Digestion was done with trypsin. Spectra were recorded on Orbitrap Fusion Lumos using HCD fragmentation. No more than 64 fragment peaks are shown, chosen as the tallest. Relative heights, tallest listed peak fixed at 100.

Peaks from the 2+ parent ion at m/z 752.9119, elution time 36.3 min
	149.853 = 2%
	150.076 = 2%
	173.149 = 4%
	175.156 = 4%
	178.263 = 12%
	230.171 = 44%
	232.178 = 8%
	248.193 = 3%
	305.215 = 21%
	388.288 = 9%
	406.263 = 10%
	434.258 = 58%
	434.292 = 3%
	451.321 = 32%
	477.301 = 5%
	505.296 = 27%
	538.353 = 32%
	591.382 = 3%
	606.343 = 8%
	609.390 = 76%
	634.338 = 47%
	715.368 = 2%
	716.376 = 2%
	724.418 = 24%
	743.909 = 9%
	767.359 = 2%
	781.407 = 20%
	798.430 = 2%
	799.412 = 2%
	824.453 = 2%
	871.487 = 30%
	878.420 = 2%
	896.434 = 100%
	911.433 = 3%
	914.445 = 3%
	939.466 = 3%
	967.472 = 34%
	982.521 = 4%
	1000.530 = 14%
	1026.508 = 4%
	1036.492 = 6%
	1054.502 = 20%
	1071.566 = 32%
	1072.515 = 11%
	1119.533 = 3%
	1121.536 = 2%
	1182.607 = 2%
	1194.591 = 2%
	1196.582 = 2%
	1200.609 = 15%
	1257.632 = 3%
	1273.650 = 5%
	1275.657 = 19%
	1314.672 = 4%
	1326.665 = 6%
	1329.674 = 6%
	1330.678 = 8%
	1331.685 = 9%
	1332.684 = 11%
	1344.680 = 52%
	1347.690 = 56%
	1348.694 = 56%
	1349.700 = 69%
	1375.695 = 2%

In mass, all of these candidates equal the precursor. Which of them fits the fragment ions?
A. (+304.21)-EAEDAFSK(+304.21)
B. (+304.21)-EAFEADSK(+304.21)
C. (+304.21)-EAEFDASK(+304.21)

Answer: C
Counting the matched b and y ions gives 10 for A, 10 for B and 14 for C.

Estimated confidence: 99%
Peak annotations:
ion	m/z
intact tag	305.215
a1+	406.263
b1+	434.258
y1-NH3+	434.292
y1+	451.321
a2+	477.301
b2+	505.296
y2+	538.353
y3-H2O+	591.382
a3+	606.343
y3+	609.390
b3+	634.338
y4+	724.418
prec-H2O++	743.909
b4+	781.407
y5+	871.487
b5-H2O+	878.420
b5+	896.434
b6+	967.472
y6-H2O+	982.521
y6+	1000.530
a7+	1026.508
b7-H2O+	1036.492
b7+	1054.502
y7+	1071.566